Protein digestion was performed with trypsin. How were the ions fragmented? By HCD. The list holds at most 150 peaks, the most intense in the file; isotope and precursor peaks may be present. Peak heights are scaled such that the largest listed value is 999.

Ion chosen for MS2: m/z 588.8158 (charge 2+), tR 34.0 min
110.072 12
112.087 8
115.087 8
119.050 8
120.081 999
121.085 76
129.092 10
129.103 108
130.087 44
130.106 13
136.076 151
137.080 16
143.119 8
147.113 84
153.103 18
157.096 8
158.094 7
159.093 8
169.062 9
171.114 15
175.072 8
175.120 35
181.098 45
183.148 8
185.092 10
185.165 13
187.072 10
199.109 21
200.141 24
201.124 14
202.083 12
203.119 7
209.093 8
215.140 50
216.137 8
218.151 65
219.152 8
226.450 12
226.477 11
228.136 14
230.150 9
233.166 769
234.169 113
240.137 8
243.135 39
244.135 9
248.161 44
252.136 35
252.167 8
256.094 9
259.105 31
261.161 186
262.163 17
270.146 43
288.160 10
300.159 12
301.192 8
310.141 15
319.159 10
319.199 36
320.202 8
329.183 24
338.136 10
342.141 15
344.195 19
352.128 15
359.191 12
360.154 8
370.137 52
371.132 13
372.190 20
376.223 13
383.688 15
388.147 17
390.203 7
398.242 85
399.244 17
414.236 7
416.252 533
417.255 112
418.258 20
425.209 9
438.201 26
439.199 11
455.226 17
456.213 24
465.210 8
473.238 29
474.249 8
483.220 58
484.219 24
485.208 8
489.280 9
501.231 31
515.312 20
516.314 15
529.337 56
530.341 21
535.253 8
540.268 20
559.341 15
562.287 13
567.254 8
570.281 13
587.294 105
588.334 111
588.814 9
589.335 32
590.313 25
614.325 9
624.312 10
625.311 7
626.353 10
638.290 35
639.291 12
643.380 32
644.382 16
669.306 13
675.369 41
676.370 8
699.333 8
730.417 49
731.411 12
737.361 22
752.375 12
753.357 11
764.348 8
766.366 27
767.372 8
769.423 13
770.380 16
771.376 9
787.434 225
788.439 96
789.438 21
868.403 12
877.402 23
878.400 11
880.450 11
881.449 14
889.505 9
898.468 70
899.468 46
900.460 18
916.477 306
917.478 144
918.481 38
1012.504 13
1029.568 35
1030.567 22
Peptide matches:
#1 FLEGSNLPTAK | very strong, 99%
Modified residues: none | Elemental formula: C53H85N13O17 | Theoretical neutral mass: 1175.6186 Da | Precursor mass error: -1.4 ppm | Cleavages seen: 10 of 10 | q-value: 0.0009 | Residues the ladder does not order: none
Explained peaks: F immonium (120.081) | F immonium isotope (121.085) | y1-H2O (129.103) | y1-NH3 (130.087) | y1-H2O isotope (130.106) | y1 (147.113) | internal EG-H2O (169.062) | internal PT-CO (171.114) | internal PT-H2O (181.098) | internal EG (187.072) | internal PT (199.109) | y2-H2O (200.141) | y2-NH3 (201.124) | internal SN (202.083) | internal LE-CO (215.140) | y2 (218.151) | y2 isotope (219.152) | internal NL (228.136) | a2 (233.166) | a2 isotope (234.169) | internal LE (243.135) | internal PTA-H2O (252.136) | internal GSN (259.105) | b2 (261.161) | b2 isotope (262.163) | internal PTA (270.146) | internal LEG (300.159) | y3-H2O (301.192) | y3 (319.199) | y3 isotope (320.202) | b3-H2O (372.190) | internal EGSN (388.147) | b3 (390.203) | y4-H2O (398.242) | y4-H2O isotope (399.244) | y4 (416.252) | y4 isotope (417.255) | y4 2nd isotope (418.258) | y5 (529.337) | y5 isotope (530.341) | y6-NH3 (626.353) | y6 (643.380) | y6 isotope (644.382) | y7 (730.417) | y8-H2O (769.423) | y8 (787.434) | y8 isotope (788.439) | y8 2nd isotope (789.438) | y9-H2O (898.468) | y9-H2O isotope (899.468) | y9 (916.477) | y9 isotope (917.478) | y9 2nd isotope (918.481) | y10 (1029.568) | y10 isotope (1030.567)
Likely co-fragmented peptide: GTFMVAGGYDR (2+), giving y1 (175.120) | y5 (567.254) | y6 (638.290) | y7 (737.361) | y8 (868.403)